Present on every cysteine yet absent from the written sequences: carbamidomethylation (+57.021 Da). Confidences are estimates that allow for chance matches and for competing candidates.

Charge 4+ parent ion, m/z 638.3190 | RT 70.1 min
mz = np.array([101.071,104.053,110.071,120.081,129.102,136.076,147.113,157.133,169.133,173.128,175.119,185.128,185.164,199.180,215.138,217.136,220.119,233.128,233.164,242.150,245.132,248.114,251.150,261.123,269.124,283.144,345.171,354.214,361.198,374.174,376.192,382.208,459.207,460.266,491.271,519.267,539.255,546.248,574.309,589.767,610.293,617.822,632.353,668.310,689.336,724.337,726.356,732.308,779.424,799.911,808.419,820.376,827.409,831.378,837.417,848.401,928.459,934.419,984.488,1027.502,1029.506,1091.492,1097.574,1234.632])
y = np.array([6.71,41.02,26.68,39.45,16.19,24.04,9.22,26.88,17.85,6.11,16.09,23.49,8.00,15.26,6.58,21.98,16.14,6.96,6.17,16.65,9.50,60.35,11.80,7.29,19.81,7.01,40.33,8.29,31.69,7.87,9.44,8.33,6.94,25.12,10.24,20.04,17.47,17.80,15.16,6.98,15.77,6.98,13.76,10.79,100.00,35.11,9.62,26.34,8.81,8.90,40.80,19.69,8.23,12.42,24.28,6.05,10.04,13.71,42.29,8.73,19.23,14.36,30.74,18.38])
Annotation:
y(1) +R 175.119
y(3) +NS 376.192
y(4) +Y 539.255
y(5) +A 610.293
y(6) +N 724.337
y(7) +I 837.417
y(8) +F 984.488
y(9) +L 1097.574
y(10) +H 1234.632
y(10)++ 617.822
y(14)++ 808.419
y(4)-H2O++ 261.123
y(14)-NH3++ 799.911
b(15)-H2O++ 848.401
internal NPG 269.124
internal PGNL 382.208
internal PGNLH 519.267
internal PGNLHL 632.353
imm(Q) 101.071
imm(M) 104.053
imm(H) 110.071
imm(F) 120.081
imm(Y) 136.076
Assignment: [-17.0265]-QHIVNDMNPGNLHLFINAYNSR
Reliability: strong, 90%
Alternatives: none
Mods: cyclisation to pyroglutamate on the N-terminus; Cleavages seen: 10 of 21; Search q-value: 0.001; From protein: Protein NDRG1 (NDRG1, Q92597); Taxon: Homo sapiens; Precursor neutral mass: 2549.247 Da
Likely co-fragmented peptide: IMEIVDAITTTAQSHQR (3+), giving b(2) 245.132, b(3) 374.174, y(7) 827.409, y(8) 928.459, y(9) 1029.506

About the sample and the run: In terms of species, the sample is from Homo sapiens. Proteins were subjected to digestion with trypsin. Fragmentation by HCD; spectra measured on Q Exactive Plus.